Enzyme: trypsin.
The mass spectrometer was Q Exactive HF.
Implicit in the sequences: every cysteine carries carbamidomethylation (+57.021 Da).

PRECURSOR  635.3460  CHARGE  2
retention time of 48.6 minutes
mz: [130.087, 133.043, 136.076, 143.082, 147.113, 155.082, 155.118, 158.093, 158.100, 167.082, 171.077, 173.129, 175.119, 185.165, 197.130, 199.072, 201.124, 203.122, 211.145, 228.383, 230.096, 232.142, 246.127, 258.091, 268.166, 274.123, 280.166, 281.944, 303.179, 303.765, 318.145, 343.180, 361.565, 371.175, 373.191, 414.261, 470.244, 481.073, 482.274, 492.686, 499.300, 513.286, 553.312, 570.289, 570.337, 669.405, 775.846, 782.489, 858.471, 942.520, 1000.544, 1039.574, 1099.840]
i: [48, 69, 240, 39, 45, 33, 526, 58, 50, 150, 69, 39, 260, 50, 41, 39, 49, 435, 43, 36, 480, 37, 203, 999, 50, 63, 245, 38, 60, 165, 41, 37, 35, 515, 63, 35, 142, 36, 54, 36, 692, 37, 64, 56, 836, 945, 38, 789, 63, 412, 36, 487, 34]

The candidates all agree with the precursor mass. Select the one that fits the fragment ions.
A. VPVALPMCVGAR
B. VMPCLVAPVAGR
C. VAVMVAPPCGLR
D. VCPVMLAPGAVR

B (VMPCLVAPVAGR). Match counts for b and y ions: 3 for A, 9 for B, 1 for C and 3 for D.

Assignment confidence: confident
Peak labels:
m/z 258.091: int. PC
m/z 669.405: y7
m/z 570.337: y6
m/z 782.489: y8
m/z 499.300: y5
m/z 371.175: int. PCL
m/z 1039.574: y10
m/z 230.096: int. PC-CO
m/z 203.122: a2
m/z 942.520: y9
m/z 175.119: y1
m/z 246.127: int. CL-CO
m/z 470.244: int. PCLV
m/z 133.043: Imm-C(cam)
m/z 553.312: y6-NH3
m/z 274.123: int. CL
m/z 373.191: int. CLV
m/z 303.179: y3
m/z 158.093: y1-NH3
m/z 482.274: y5-NH3
m/z 268.166: int. VAP
m/z 197.130: int. PV
m/z 232.142: y2